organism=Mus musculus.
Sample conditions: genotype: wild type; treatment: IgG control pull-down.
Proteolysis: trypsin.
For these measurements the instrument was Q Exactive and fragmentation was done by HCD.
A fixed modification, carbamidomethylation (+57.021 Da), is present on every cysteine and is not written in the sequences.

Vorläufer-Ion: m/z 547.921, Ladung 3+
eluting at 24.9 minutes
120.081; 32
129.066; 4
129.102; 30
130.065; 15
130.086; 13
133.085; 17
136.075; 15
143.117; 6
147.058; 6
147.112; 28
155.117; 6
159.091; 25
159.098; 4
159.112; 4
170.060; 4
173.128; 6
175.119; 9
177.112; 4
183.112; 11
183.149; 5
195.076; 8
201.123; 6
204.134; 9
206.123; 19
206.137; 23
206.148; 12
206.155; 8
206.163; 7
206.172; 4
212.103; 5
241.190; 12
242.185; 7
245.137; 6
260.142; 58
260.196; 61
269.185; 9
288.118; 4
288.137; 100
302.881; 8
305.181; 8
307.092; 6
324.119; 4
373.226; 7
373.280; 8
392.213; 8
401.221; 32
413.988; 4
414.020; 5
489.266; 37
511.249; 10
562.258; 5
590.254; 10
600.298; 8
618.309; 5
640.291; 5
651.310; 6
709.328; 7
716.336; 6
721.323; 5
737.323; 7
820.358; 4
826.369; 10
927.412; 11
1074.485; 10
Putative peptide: NPEGAVFTWEPSTGK plus a sodium ion in place of a proton (+21.982 Da), site not determined (90%)
Peaks accounted for:
120.081 immonium F
129.102 y1-18
130.086 y1-17
147.112 y1
159.091 immonium W
195.076 b2-17
204.134 y2
212.103 b2
245.137 y5^2+
305.181 y3
324.119 b3-17
392.213 y4
489.266 y5
640.291 y6
651.310 y12^2+
826.369 y7
927.412 y8
1074.485 y9